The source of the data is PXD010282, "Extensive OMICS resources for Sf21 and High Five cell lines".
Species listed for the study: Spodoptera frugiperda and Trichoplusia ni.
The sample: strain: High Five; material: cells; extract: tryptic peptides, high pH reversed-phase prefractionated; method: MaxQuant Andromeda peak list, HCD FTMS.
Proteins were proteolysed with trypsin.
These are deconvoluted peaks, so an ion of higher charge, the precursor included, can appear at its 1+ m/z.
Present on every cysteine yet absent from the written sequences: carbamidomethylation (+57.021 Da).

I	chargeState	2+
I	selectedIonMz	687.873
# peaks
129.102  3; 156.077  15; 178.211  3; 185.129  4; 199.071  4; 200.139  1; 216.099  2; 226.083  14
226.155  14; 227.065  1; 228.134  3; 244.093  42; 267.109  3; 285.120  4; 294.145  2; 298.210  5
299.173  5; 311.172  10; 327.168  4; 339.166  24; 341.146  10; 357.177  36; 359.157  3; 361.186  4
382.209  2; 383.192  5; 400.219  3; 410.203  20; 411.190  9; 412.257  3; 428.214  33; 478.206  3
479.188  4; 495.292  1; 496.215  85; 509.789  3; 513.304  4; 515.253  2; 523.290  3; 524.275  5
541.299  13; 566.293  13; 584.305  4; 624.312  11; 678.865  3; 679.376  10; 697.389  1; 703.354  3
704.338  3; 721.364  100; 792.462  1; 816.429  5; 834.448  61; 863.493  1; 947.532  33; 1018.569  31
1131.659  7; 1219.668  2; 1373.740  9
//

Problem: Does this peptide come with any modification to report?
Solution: No.

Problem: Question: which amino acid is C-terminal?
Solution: Histidine (H).

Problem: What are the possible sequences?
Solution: ENLAILPKPNEH
Est. probability: 99%

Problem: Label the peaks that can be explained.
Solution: 721.364 (y6), 496.215 (y4), 834.448 (y7), 244.093 (b2), 357.177 (b3), 947.532 (y8), 428.214 (b4), 1018.569 (y9), 339.166 (b3-H2O), 410.203 (b4-H2O), 156.077 (y1), 226.083 (b2-H2O), 226.155 (PK internal), 566.293 (PKPNE internal), 541.299 (b5), 624.312 (y5), 341.146 (PNE internal), 411.190 (b4-NH3), 1131.659 (y10), 298.210 (LAI internal), 524.275 (b5-NH3), 299.173 (NLA internal), 513.304 (a5), 185.129 (LA internal), 361.186 (y6++), 479.188 (y4-NH3), 285.120 (y2), 478.206 (y4-H2O), 704.338 (y6-NH3), 509.789 (y9++), 678.865 (p-H2O++), 412.257 (NLAI internal), 228.134 (NL internal), 400.219 (a4), 703.354 (y6-H2O), 523.290 (b5-H2O), 267.109 (y2-H2O), 216.099 (a2), 1219.668 (b11), 200.139 (NL-CO internal), 227.065 (b2-NH3)